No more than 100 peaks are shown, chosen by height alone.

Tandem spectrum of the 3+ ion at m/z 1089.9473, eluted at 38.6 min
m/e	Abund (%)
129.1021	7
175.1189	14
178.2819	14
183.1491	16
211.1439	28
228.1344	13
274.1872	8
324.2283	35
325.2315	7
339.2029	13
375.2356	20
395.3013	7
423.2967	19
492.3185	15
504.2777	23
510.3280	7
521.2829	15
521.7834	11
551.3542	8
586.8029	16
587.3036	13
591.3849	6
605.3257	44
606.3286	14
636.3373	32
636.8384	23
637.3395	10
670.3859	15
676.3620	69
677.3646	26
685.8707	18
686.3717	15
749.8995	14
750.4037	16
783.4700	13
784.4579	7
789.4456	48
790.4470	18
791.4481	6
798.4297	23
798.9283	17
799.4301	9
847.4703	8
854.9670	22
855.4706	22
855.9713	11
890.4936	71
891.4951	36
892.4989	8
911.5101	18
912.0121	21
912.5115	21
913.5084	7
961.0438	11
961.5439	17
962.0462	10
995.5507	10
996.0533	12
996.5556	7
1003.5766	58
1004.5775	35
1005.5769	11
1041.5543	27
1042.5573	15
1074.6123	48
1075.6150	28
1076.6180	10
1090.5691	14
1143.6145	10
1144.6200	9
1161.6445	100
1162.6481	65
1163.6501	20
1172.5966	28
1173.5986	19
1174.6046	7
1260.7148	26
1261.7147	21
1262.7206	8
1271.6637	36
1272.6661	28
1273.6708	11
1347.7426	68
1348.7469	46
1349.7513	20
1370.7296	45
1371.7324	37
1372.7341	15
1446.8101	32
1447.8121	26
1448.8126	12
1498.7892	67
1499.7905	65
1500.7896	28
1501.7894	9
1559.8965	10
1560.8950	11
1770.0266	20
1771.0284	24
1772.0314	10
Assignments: y1 175.12, y2 274.19, y3 375.24, y4 504.28, y5 605.33, y6 676.36, y7 789.45, y8 890.49, y9 1003.58, y10 1074.61, y11 1161.64, y12 1260.71, y13 1347.74, y14 1446.81, y15 1559.90, y17 1770.03, b7 670.39, b8 783.47, b10 1041.55, b10++ 521.28, b11 1172.60, b11++ 586.80, b12 1271.66, b12++ 636.34, b13 1370.73, b13++ 685.87, b14 1498.79, b14++ 749.90, b15++ 798.43, b16++ 854.97, b17++ 911.51, b18++ 961.04, b4-NH3 339.20, b19-H2O++ 995.55, internal-PL-CO 183.15, internal-PL 211.14, internal-NI 228.13, internal-PLL 324.23, internal-PLLV 423.30, internal-PLLVS 510.33, internal-PLL isotope 325.23, b10++ isotope 521.78, b11++ isotope 587.30, y5 isotope 606.33, b12++ isotope 636.84, b12++ 2nd isotope 637.34, y6 isotope 677.36, b13++ isotope 686.37, b14++ isotope 750.40, y7 isotope 790.45, y7 2nd isotope 791.45, b15++ isotope 798.93, b15++ 2nd isotope 799.43, b16++ isotope 855.47, b16++ 2nd isotope 855.97, y8 isotope 891.50, y8 2nd isotope 892.50, b17++ isotope 912.01, b17++ 2nd isotope 912.51, b18++ isotope 961.54, b18++ 2nd isotope 962.05, b19-H2O++ isotope 996.05, b19-H2O++ 2nd isotope 996.56, y9 isotope 1004.58, y9 2nd isotope 1005.58, b10 isotope 1042.56, y10 isotope 1075.62, y10 2nd isotope 1076.62, y11 isotope 1162.65, y11 2nd isotope 1163.65, b11 isotope 1173.60, b11 2nd isotope 1174.60, y12 isotope 1261.71, y12 2nd isotope 1262.72, b12 isotope 1272.67, b12 2nd isotope 1273.67, y13 isotope 1348.75, y13 2nd isotope 1349.75, b13 isotope 1371.73, b13 2nd isotope 1372.73, y14 isotope 1447.81, y14 2nd isotope 1448.81, b14 isotope 1499.79, b14 2nd isotope 1500.79, b14 3rd isotope 1501.79, y15 isotope 1560.90, y17 isotope 1771.03, y17 2nd isotope 1772.03
Interpretation: KGGISNILEEMVVQPLLVSVSALTLATETVR - firm
Error: +1.3 ppm | Backbone bonds with an ion: 23 of 30 | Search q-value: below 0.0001 | Residues whose order the peaks leave open: K1-I7

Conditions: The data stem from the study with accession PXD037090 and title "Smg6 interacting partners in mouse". Material from Mus musculus was analysed. Sample conditions: material: chromatoid body from testis; genotype: control (Smg6 floxed, Ngn3-Cre negative); extract: DDX4 immunoprecipitation (chromatoid body isolation). The sample was digested using trypsin. Acquired on LTQ Orbitrap Elite with HCD.